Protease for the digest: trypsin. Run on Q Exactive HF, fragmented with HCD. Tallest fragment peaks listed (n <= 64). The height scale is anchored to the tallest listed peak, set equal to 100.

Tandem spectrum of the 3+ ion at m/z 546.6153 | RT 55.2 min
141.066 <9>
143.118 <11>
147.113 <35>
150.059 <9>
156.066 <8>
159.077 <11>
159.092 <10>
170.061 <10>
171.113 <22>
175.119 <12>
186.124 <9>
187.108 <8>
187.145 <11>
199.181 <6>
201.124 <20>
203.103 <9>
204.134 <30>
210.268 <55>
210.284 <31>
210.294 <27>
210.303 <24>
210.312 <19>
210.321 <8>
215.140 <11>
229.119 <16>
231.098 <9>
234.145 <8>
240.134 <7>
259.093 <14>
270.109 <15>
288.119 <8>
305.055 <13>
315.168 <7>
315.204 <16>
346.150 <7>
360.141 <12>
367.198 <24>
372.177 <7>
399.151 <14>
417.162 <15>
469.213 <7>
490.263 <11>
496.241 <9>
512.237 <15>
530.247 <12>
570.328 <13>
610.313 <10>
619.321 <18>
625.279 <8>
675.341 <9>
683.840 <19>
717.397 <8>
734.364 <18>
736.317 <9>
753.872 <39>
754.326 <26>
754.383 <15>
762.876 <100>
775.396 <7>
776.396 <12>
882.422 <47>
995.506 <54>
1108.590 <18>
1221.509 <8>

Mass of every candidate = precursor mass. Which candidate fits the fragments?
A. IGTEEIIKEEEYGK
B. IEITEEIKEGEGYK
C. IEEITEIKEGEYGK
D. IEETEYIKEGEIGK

A fits best. A count of matched b and y ions gives 15 for A, 4 for B, 6 for C and 4 for D.

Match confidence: 99%
Fragment matches: int. GT-H2O = 141.066, a2 = 143.118, y1 = 147.113, int. GT = 159.077, b2 = 171.113, y2-H2O = 186.124, y2-NH3 = 187.108, int. TE-CO = 203.103, y2 = 204.134, int. TE = 231.098, int. EE = 259.093, int. GTE-H2O = 270.109, int. GTE = 288.119, int. TEE = 360.141, y3 = 367.198, int. EEI = 372.177, int. GTEE = 417.162, y4 = 496.241, b5-H2O = 512.237, b5 = 530.247, y10-H2O++ = 610.313, y10++ = 619.321, y5 = 625.279, y11++ = 683.840, y12++ = 734.364, y6-H2O = 736.317, y13-H2O++ = 753.872, y6 = 754.326, y13++ = 762.876, y7 = 882.422, y8 = 995.506, y9 = 1108.590